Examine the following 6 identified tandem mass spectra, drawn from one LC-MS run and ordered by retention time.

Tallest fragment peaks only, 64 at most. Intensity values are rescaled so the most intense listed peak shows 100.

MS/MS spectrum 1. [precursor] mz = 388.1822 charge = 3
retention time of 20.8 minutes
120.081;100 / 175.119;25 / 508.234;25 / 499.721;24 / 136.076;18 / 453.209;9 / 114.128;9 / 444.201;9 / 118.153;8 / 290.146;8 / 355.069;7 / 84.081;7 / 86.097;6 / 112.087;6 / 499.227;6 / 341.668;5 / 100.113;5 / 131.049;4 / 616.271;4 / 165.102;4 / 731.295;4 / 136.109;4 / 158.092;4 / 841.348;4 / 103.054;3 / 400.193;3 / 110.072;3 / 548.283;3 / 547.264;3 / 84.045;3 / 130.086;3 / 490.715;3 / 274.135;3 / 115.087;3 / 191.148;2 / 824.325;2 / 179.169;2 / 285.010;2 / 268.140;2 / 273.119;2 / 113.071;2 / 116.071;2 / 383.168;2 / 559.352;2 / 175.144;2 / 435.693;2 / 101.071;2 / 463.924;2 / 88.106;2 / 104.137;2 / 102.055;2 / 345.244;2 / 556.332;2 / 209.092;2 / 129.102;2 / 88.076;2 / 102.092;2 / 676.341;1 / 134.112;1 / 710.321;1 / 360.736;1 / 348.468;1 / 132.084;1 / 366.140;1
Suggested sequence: FQRDYYDR (confidence 99%)
Formula: C52H71N15O16
Monoisotopic mass: 1161.5203 Da
Error: +3.8 ppm
Measured neutral mass: 1161.525 Da
Identified fragments:
immonium Q-NH3 84.05
immonium Q 101.07
immonium R-NH3 112.09
immonium F 120.08
immonium Y 136.08
y1-NH3 158.09
y1 175.12
y2-NH3 273.12
b4++ 274.14
y2 290.15
internal QRD 400.19
y6-NH3++ 435.69
y6++ 444.20
y3 453.21
y7-H2O++ 499.23
y7-NH3++ 499.72
y7++ 508.23
b4 547.26
y4 616.27
b5 710.32
y5 731.30

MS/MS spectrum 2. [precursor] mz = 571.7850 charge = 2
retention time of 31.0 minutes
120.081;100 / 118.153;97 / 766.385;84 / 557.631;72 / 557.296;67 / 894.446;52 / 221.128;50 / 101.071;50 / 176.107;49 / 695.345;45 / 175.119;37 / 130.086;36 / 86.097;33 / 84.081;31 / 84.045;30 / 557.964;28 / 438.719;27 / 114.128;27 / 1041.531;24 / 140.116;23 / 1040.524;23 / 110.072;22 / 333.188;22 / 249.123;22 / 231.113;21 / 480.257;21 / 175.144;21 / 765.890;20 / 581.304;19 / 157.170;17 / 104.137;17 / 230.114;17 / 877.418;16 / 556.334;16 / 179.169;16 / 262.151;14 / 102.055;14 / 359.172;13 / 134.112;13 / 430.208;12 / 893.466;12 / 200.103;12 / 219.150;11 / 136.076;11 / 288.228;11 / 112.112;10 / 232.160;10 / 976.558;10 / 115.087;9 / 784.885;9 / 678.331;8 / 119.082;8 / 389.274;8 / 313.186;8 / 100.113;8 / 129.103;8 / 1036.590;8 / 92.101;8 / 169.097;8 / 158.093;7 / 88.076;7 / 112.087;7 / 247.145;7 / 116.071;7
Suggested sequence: FTQANTFASR (confidence 99%)
Formula: C50H75N15O16
Monoisotopic mass: 1141.5516 Da
Error: +3.3 ppm
Measured neutral mass: 1141.555 Da
Identified fragments:
immonium Q-NH3 84.05
immonium Q 101.07
immonium R-NH3 112.09
immonium F 120.08
y1-NH3 158.09
y1 175.12
a2 221.13
b2-H2O 231.11
b2 249.12
y2 262.15
y3 333.19
b3-H2O 359.17
b4-H2O 430.21
y8-H2O++ 438.72
y4 480.26
y5 581.30
y6 695.35
y7 766.39
y8-NH3 877.42
y8 894.45

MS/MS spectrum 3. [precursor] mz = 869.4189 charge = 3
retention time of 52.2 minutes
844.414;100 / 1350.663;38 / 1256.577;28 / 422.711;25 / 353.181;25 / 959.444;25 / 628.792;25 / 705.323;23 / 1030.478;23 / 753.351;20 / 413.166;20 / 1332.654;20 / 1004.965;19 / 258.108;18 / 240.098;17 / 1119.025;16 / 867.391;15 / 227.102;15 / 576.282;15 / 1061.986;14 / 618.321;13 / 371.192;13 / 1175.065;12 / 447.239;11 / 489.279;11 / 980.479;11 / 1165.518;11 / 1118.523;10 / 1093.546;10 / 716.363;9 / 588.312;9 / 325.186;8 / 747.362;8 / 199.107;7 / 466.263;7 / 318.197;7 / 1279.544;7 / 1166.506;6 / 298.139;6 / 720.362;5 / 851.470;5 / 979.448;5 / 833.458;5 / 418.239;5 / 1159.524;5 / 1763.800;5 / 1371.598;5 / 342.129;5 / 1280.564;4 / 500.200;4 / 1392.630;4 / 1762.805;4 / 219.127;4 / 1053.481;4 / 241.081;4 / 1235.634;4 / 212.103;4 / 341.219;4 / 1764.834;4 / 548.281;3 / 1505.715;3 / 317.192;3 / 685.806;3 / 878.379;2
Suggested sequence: EQLLNPRPSEADPEADPEEATAAR (confidence 99%)
Formula: C108H172N32O43
Monoisotopic mass: 2605.2256 Da
Error: +3.6 ppm
Measured neutral mass: 2605.235 Da
Identified fragments:
internal PE-CO 199.11
internal NP 212.10
internal PE 227.10
b2-H2O 240.10
b2-NH3 241.08
b2 258.11
internal PEA 298.14
y3 317.19
internal LNP 325.19
internal LLN 341.22
internal DPE 342.13
b3-H2O 353.18
b3 371.19
internal EADP 413.17
y4 418.24
y8++ 422.71
b4-H2O 466.26
y5 489.28
internal PSEAD 500.20
y6 618.32
y12++ 628.79
y7 747.36
b7-H2O 833.46
y8 844.41
b7 851.47
y17++ 878.38
y9 959.44
y19++ 1004.97
y10 1030.48
y20-NH3++ 1053.48
y20++ 1061.99
y21++ 1118.52
y21++ isotope 1119.03
y11 1159.52
y22++ 1175.07
b11 1235.63
y12 1256.58
b12-H2O 1332.65
b12 1350.66
y13 1371.60
b16 1762.81
b16 isotope 1763.80

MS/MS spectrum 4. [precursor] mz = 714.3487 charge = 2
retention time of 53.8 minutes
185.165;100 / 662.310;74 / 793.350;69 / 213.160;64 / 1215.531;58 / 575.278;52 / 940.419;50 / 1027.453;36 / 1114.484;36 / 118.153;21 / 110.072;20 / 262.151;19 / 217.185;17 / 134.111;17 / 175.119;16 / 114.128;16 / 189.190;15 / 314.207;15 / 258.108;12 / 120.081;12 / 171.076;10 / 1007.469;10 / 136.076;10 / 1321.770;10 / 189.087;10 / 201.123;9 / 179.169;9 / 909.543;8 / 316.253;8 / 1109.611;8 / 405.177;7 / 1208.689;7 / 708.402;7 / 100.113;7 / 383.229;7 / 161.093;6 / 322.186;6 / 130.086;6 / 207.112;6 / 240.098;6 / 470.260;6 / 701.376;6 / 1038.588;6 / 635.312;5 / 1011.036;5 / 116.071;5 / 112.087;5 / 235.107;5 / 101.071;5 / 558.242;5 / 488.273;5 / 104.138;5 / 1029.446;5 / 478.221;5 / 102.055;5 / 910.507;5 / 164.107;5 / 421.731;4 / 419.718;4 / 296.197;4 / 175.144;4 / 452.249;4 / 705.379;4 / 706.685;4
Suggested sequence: LVTSSFMSPSESR (confidence 99%)
Formula: C60H98N16O22S
Monoisotopic mass: 1426.6762 Da
Error: +4.6 ppm
Measured neutral mass: 1426.683 Da
Identified fragments:
immonium E 102.06
immonium R-NH3 112.09
immonium F 120.08
internal TS-CO 161.09
internal TS-H2O 171.08
y1 175.12
a2 185.17
internal TS 189.09
internal VT 201.12
internal SF-CO 207.11
b2 213.16
internal SF 235.11
y2 262.15
b3-H2O 296.20
b3 314.21
b4-H2O 383.23
b5-H2O 470.26
y4 478.22
b5 488.27
y5 575.28
y6 662.31
y7 793.35
y8 940.42
y9 1027.45
y10 1114.48
y11 1215.53

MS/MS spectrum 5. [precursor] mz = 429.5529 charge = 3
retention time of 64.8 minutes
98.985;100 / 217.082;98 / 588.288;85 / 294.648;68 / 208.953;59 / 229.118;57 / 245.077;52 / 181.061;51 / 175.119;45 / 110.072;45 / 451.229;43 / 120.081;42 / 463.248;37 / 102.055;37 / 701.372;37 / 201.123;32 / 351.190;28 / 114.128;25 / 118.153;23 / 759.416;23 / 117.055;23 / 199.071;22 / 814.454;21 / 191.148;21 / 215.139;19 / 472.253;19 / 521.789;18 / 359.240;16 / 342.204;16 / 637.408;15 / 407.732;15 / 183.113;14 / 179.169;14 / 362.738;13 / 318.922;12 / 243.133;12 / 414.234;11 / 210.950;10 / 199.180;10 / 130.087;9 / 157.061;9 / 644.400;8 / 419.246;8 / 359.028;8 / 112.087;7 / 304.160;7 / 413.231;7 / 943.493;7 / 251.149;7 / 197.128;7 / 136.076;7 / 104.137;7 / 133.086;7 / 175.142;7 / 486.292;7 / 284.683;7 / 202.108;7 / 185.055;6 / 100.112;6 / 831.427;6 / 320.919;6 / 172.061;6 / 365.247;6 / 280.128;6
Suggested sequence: DEVELIHFER (confidence 99%)
Formula: C57H87N15O19
Monoisotopic mass: 1285.6303 Da
Error: +5.1 ppm
Measured neutral mass: 1285.637 Da
Identified fragments:
immonium E 102.06
immonium H 110.07
immonium R-NH3 112.09
immonium F 120.08
y1 175.12
internal EV-CO 201.12
internal EL-CO 215.14
a2 217.08
internal EV 229.12
internal EL 243.13
b2 245.08
internal IH 251.15
y4++ 294.65
y2 304.16
internal VEL 342.20
y5++ 351.19
y6++ 407.73
y3 451.23
y7-H2O++ 463.25
y7++ 472.25
y8++ 521.79
y4 588.29
y5 701.37
y6 814.45
y7 943.49

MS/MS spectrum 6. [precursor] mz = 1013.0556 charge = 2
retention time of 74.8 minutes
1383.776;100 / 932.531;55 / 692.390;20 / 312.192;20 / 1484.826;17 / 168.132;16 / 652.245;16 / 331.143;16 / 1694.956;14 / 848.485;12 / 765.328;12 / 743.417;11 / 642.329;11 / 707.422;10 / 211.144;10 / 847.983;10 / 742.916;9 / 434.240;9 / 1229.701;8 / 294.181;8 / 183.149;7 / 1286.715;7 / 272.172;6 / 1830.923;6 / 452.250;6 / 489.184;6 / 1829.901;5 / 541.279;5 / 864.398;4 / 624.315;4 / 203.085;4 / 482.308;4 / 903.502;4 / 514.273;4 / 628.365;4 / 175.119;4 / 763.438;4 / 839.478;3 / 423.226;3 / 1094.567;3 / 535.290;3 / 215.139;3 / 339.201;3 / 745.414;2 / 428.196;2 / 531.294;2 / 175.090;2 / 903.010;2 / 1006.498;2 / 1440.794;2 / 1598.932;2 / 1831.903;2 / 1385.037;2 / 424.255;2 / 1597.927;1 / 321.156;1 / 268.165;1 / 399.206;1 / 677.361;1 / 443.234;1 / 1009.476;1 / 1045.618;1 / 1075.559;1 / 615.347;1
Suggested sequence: MAQPITPGPSIPGAPQPIPR (confidence 98%)
Formula: C91H149N25O25S
Monoisotopic mass: 2024.0877 Da
Error: +4.4 ppm
Measured neutral mass: 2024.097 Da
Identified fragments:
a2 175.09
y1 175.12
internal PI-CO 183.15
b2 203.09
internal PI 211.14
internal IT 215.14
internal IPG 268.17
y2 272.17
internal PIT-H2O 294.18
internal PIT 312.19
b3 331.14
internal QPI 339.20
b4 428.20
internal PGPSI 452.25
y4 482.31
b5 541.28
y12++ 615.35
b6-H2O 624.32
b6 642.33
y14++ 692.39
y6 707.42
y15++ 742.92
y15++ isotope 743.42
y17-NH3++ 839.48
y17++ 847.98
y17++ isotope 848.49
y18-H2O++ 903.01
y18-NH3++ 903.50
y9 932.53
y10 1045.62
b11-H2O 1075.56
y12 1229.70
y13 1286.72
y14 1383.78
y15 1484.83
y17 1694.96

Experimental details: Sample origin: Homo sapiens. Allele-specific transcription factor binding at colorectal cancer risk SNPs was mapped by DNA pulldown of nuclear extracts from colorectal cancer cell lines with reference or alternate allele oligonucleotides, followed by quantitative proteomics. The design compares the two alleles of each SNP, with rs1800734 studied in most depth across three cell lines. Fragmentation technique: HCD.